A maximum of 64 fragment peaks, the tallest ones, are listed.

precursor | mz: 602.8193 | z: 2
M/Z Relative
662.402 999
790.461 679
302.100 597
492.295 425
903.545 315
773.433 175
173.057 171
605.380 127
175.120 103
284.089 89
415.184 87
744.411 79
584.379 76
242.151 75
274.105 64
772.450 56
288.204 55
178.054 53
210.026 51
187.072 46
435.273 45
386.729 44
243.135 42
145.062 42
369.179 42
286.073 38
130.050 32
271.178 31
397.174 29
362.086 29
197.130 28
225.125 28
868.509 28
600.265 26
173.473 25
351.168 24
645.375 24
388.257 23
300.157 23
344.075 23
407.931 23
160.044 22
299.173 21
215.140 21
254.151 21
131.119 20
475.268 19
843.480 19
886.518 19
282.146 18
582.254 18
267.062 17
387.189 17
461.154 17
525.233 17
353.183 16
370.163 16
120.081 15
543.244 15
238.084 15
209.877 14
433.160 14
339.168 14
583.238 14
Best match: DGELQGIGFIR, probability 0.99
Modified residues: none; Formula: C53H85N15O17; Explained intensity: 84%; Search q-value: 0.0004; Taxon: Kuenenia stuttgartiensis; Neutral mass: 1203.624 Da; Residues the ladder does not order: D1-G2
Fragment annotation:
662.402	y(6)
790.461	y(7)
302.100	b(3)
492.295	y(4)
903.545	y(8)
773.433	y(7)-17
173.057	b(2)
605.380	y(5)
175.120	y(1)
284.089	b(3)-18
415.184	b(4)
242.151	int LQ
274.105	a(3)
288.204	y(2)
187.072	int GE
435.273	y(3)
243.135	int EL
145.062	a(2)
271.178	y(2)-17
397.174	b(4)-18
225.125	int EL-18
600.265	b(6)
645.375	y(6)-17
300.157	int GEL
299.173	int LQG
215.140	int EL-28
475.268	y(4)-17
886.518	y(8)-17
282.146	int GEL-18
582.254	b(6)-18
387.189	a(4)
525.233	b(5)-18
120.081	imm(F)
543.244	b(5)
583.238	b(6)-17

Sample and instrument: Sampled organism(s): Candidatus Kuenenia stuttgartensis. Experimental condition: run type: fraction series; strain: CSTR1; material: cell extract; extract: size exclusion fraction F4 (0.5 mL); fraction: F4. Peptides were produced with trypsin as the protease. The fragmentation method was HCD, and the measurements were made on Orbitrap Fusion.